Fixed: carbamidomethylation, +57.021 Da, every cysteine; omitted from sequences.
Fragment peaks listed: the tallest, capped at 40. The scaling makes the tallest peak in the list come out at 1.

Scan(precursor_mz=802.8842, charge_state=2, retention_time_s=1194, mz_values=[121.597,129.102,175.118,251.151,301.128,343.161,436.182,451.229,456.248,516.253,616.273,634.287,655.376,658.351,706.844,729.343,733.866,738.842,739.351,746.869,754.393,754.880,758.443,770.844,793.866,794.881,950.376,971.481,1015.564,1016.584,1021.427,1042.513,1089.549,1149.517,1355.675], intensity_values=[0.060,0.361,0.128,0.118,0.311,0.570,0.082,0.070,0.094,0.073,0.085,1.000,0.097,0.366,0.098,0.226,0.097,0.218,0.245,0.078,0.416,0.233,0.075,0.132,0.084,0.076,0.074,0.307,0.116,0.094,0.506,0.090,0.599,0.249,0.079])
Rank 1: IDNLKANSDPTCEK
Confidence: probable, 90%
Alternatives: -
Monoisotopic mass: 1603.7512 Da
Error: +1.7 ppm
Source protein: Pleiotrophin/Midkine C-terminal domain-containing protein (100121341, A0A7M7HCL0)
Taxon: Nasonia vitripennis
Precursor neutral mass: 1603.754 Da
Explained peaks: {"y5": 634.287, "b3": 343.161, "y9": 1021.427, "y1-H2O": 129.102, "b9": 971.481, "y10": 1149.517, "b6": 655.376, "b4": 456.248, "y5-H2O": 616.273, "precursor-H2O(2+)": 793.866, "y3": 436.182, "y8": 950.376}

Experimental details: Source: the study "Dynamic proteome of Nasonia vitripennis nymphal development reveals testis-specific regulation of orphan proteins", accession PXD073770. Origin (species): Nasonia vitripennis. Protease used: trypsin. Source instrument: Q Exactive HF.